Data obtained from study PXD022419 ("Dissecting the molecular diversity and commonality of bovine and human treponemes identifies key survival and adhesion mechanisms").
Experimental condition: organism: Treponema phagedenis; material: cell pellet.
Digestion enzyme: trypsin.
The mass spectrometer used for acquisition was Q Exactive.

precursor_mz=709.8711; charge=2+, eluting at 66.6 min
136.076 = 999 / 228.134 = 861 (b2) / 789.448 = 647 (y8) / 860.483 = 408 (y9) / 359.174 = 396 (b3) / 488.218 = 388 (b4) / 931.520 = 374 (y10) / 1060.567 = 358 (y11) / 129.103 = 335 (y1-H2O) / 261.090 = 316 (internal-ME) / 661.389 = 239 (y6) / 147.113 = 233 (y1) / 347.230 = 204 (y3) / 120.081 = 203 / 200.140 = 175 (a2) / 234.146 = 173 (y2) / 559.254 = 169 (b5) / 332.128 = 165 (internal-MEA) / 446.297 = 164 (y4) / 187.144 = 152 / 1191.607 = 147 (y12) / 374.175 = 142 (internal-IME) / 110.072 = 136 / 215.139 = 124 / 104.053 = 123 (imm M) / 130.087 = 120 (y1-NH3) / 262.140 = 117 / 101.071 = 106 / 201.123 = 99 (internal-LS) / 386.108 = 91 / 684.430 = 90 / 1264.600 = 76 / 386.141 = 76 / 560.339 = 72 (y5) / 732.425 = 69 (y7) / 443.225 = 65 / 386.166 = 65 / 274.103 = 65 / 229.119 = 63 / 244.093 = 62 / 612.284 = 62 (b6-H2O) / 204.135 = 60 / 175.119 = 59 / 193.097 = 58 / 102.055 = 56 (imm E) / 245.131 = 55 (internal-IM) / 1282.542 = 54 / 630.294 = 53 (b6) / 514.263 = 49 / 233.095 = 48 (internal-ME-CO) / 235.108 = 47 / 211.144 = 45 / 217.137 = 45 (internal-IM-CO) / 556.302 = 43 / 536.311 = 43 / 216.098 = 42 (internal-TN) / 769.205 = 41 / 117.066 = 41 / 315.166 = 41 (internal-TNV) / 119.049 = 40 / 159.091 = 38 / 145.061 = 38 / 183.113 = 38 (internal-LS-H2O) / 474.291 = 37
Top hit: (carb)-AIMEAAGATNVLSK
Match confidence: 0.90
Alternative assignments: none in contention
PTMs: carbamylation on the N-terminus
Formula: C59H103N17O21S
Share of listed intensity explained: 68%
Cleavages seen: 12 of 13
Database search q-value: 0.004
From protein: Small ribosomal subunit protein uS5 (rpsE, A0AAE6M9H1)
Precursor neutral mass: 1417.728 Da